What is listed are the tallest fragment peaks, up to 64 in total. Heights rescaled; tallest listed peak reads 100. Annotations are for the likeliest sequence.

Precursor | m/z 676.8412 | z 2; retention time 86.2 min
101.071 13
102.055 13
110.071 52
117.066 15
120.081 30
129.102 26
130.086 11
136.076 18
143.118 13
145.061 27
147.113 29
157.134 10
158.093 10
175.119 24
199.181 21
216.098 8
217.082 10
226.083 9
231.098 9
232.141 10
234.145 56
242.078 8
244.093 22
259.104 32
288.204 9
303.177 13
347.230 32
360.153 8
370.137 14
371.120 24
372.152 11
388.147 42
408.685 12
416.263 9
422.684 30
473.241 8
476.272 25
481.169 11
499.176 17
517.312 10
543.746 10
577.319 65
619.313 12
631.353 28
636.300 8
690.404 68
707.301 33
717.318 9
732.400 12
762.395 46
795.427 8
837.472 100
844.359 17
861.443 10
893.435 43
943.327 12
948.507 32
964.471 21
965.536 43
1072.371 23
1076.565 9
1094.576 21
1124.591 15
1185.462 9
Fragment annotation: none made
Proposed sequence: not identified
Measured neutral mass: 1351.668 Da

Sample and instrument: Sample conditions: organism: Phelipanche ramosa; material: seeds. The peptides come from proteins digested with trypsin. Note that the data were acquired on Orbitrap Exploris 240 with HCD fragmentation.